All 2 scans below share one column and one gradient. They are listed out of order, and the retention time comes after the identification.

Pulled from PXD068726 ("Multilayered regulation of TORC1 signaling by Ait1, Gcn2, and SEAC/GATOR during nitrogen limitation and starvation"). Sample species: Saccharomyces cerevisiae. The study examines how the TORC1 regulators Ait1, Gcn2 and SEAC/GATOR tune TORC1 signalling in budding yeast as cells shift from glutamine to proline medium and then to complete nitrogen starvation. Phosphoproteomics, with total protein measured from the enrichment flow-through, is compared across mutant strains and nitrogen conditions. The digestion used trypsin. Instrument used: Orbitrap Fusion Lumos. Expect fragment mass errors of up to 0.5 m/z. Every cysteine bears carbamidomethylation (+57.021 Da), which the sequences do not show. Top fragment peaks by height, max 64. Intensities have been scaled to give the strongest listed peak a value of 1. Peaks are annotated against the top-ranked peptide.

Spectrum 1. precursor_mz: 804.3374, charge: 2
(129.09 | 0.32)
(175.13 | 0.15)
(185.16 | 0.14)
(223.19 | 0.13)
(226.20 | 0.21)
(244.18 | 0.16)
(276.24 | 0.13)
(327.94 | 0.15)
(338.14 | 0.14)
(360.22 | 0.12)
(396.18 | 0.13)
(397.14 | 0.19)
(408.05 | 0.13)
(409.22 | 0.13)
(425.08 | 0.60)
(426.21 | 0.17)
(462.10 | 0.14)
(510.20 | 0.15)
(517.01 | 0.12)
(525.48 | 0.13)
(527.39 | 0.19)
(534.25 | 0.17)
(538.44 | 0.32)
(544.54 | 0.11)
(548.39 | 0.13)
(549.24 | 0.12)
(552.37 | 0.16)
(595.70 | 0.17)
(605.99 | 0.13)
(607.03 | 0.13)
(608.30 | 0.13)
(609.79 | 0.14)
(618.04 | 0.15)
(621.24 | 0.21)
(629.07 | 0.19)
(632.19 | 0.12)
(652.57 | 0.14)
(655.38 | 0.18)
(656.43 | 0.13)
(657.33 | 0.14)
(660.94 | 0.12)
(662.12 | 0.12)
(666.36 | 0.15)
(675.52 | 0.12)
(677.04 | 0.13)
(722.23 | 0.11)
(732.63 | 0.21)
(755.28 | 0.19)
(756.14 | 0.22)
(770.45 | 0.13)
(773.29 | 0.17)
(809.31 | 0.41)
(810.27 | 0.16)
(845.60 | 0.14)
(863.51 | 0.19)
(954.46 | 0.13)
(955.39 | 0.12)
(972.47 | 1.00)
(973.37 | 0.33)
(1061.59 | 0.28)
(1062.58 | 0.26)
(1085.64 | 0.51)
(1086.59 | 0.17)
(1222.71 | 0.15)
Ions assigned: y1 +R 175.13; y5 534.25; y6 +S 621.24; y7 +T 722.23; y8 +S 809.31; y9 +Y 972.47; y10 +I 1085.64; y11 +H 1222.71; y12(2+) +S 655.38; y9-H2O 954.46; b4-H3PO4 425.08; a5 608.30; parent-H3PO4(2+) 755.28; b4-H3PO4 M+1 426.21; y8 M+1 810.27; y9 M+1 973.37; y10 M+1 1086.59
Possible identities:
1. S[Phospho]MSHIYSTSNSASR 90%
2. SMS[Phospho]HIYSTSNSASR 10%
Recorded at 61.9 min

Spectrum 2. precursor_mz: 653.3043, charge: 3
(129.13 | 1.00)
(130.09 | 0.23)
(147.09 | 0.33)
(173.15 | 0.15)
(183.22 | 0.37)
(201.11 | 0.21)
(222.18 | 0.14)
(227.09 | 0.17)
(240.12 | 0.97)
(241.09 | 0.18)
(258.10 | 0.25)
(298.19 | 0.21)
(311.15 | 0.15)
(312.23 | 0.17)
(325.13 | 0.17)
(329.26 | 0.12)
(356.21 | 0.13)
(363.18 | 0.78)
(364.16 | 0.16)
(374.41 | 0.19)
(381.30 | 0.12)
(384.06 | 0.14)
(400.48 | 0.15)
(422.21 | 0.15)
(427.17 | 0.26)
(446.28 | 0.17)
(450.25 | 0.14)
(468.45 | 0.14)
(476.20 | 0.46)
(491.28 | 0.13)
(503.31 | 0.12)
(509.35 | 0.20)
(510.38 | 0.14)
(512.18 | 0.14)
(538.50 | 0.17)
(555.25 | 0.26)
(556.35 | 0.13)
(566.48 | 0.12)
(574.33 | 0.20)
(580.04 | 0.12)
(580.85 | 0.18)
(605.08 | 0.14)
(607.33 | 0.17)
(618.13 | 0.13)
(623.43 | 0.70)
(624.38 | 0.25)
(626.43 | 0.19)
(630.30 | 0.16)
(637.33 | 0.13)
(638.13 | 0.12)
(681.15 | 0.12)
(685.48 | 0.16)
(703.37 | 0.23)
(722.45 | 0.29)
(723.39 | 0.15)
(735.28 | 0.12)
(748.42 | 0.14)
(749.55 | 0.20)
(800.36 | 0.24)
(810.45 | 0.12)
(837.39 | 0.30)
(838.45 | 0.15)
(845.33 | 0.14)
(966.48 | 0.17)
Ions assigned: y1 +K 147.09; y3 +SE 363.18; y4 +I 476.20; y5 +F 623.43; y5(2+) 312.23; y6 +V 722.45; y7 +D 837.39; y8 +E 966.48; b2 +EK 258.10; y1-H2O 129.13; b2-H2O 240.12; b4-H2O 450.25; b9-H3PO4(2+) 512.18; b13-H3PO4(2+) 749.55; y3 M+1 364.16; y5 M+1 624.38; y6 M+1 723.39; y7 M+1 838.45
Possible identities:
1. EKPLNS[Phospho]DQEDVFISEK 98%
Recorded at 92.3 min